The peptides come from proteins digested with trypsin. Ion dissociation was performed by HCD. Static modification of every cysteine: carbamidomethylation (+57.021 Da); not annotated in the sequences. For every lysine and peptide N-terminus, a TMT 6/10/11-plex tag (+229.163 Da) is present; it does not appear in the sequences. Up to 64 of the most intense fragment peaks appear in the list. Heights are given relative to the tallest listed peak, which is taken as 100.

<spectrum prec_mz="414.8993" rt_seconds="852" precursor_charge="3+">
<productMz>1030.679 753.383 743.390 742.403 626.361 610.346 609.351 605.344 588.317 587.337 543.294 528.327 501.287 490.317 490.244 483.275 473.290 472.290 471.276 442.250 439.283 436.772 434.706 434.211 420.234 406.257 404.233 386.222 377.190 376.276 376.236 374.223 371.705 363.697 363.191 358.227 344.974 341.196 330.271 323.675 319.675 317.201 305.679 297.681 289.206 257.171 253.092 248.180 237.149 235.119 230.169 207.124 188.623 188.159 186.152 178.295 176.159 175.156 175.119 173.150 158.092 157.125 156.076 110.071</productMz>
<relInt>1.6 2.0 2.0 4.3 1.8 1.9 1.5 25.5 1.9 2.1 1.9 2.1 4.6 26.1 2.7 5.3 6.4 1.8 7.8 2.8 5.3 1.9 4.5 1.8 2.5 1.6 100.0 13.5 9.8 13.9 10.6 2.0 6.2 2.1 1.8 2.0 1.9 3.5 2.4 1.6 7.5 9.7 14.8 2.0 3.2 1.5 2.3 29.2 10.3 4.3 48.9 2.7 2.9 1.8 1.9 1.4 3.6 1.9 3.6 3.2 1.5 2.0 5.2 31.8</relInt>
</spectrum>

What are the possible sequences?
SSPHDNK
Probability: 0.99

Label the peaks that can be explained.
y1 = 376.276; y2 = 490.317; y3 = 605.344; y4 = 742.403; y4++ = 371.705; y5++ = 420.234; b1 = 317.201; b2 = 404.233; b3 = 501.287; b4++ = 319.675; b5++ = 377.190; b6++ = 434.211; y2-NH3++ = 237.149; y3-H2O = 587.337; y3-NH3 = 588.317; y4-NH3++ = 363.191; b2-H2O = 386.222; b3-H2O = 483.275; a1 = 289.206; a2 = 376.236; a3 = 473.290; internal-PH-CO = 207.124; internal-PH = 235.119; internal-HD = 253.092; imm H = 110.071; tag ion = 230.169

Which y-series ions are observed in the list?
y1, y2, y3, y4 and y5.

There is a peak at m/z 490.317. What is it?
m/z 490.317, ion y2, the last 2 residues (NK), charge 1+.